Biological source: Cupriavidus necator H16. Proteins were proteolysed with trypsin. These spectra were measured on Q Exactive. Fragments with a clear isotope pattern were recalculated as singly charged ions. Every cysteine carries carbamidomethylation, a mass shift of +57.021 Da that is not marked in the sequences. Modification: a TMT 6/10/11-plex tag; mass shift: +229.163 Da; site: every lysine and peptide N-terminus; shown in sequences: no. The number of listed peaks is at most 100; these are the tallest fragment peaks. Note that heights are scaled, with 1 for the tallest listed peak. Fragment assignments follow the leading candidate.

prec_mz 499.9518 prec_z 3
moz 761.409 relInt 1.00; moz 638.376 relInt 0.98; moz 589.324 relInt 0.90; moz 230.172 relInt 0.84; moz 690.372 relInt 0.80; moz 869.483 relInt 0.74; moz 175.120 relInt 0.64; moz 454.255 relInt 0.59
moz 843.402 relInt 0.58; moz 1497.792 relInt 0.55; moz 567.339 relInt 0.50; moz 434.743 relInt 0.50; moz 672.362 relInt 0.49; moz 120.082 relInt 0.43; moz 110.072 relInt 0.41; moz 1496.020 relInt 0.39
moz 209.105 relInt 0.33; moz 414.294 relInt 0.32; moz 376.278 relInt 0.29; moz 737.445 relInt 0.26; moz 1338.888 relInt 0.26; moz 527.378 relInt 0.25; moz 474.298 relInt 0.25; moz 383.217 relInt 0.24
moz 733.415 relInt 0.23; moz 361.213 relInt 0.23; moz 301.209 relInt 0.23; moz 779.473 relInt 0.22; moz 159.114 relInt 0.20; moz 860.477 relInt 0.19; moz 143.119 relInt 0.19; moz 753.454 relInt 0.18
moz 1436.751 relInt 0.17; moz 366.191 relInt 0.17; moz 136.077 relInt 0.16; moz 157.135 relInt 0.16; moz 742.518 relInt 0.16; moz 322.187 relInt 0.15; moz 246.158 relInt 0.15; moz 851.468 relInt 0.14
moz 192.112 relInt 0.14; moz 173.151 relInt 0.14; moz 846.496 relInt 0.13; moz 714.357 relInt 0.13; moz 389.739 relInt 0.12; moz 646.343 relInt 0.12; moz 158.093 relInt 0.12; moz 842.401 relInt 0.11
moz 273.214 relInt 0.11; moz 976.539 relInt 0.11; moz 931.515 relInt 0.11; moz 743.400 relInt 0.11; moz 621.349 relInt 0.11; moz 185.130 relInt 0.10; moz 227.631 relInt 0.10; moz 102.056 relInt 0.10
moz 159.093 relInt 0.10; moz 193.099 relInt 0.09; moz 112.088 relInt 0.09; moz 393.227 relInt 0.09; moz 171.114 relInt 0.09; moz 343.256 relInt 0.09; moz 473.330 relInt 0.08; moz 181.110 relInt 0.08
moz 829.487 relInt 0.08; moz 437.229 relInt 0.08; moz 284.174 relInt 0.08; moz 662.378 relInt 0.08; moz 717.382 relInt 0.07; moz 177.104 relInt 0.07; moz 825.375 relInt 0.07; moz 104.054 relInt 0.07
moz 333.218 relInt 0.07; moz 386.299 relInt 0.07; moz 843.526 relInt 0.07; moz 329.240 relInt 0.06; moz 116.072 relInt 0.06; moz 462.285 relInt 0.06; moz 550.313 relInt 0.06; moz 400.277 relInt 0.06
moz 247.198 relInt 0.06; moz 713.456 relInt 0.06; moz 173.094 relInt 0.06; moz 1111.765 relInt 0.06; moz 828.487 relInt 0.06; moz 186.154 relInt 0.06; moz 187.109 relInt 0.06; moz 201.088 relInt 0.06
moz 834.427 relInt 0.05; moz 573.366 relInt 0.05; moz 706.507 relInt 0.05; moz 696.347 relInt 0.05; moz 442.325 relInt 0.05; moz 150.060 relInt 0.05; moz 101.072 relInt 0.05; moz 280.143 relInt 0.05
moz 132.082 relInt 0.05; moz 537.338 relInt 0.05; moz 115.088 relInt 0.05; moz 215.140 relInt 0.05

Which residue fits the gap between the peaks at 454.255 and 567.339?
The spacing comes out at 113.084. That corresponds to leucine or isoleucine (L/I), residue mass 113.084.

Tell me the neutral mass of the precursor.
The calculation (m/z − 1.00728) × 3 returns 1496.834 Da.

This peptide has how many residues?
12 residues long.

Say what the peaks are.
y(1) +R	175.120
y(2) +A	246.158
y(3) +H	383.217
y(3)++	192.112
y(4) +A	454.255
y(4)++	227.631
y(5) +L	567.339
y(5)++	284.174
y(6) +A	638.376
y(7) +V	737.445
b(1) +M	361.213
b(2) +L	474.298
b(3) +D	589.324
b(4) +T	690.372
b(5) +A	761.409
b(6) +V	860.477
b(7) +A	931.515
b(11)++	662.378
y(1)-NH3	158.093
y(3)-NH3	366.191
y(4)-NH3	437.229
y(5)-NH3	550.313
y(6)-NH3	621.349
b(4)-H2O	672.362
b(5)-H2O	743.400
a(1)	333.218
a(5)	733.415
AV-CO internal	143.119
AL-CO internal	157.135
AV internal	171.114
TA internal	173.094
AH-CO internal	181.110
AL internal	185.130
AH internal	209.105
AHA internal	280.143
LAH internal	322.187
ALAH internal	393.227
imm(M)	104.054
imm(H)	110.072
imm(R-NH3)	112.088
tag ion	230.172

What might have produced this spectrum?
MLDTAVALAHAR
Est. probability: 0.99